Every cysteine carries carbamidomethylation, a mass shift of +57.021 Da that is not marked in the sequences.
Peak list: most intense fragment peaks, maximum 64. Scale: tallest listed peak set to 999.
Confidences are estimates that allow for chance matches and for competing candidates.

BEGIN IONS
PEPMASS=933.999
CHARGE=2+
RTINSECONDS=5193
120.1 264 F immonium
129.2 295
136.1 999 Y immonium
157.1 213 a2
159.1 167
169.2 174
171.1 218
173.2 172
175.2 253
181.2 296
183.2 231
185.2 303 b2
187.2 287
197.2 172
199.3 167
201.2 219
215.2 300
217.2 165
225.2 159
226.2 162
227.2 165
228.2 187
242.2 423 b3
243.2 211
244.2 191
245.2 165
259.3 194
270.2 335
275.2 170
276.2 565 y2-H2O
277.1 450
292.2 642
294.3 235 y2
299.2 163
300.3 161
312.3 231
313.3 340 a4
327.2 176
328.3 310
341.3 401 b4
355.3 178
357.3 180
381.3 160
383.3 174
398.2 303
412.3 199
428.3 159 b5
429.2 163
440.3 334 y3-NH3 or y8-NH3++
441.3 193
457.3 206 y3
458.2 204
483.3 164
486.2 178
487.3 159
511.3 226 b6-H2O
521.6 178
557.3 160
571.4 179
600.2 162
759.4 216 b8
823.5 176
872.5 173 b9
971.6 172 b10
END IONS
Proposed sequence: ALGVSTDDIVAVGLVYQF - near certain
Mods: none
Elemental formula: C86H135N19O27
Theoretical neutral mass: 1865.9775 Da
Matched intensity: 34%
Bond coverage: 9 of 17
Organism: Escherichia coli
Observed mass: 1865.983 Da
Residues whose order the peaks leave open: A1-L2, T6-D8, A11-V15, Q17-F18

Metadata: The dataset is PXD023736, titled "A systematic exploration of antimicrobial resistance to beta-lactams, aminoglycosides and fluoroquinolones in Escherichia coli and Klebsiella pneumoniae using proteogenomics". The sample originates from Escherichia coli. Conditions of this sample: material: cell pellet; medium: Mueller-Hinton II broth; time: overnight culture. Proteolysis was carried out with trypsin. Measured on Orbitrap Fusion Lumos (HCD). Low-resolution MS/MS; allow 0.5 m/z on fragment masses.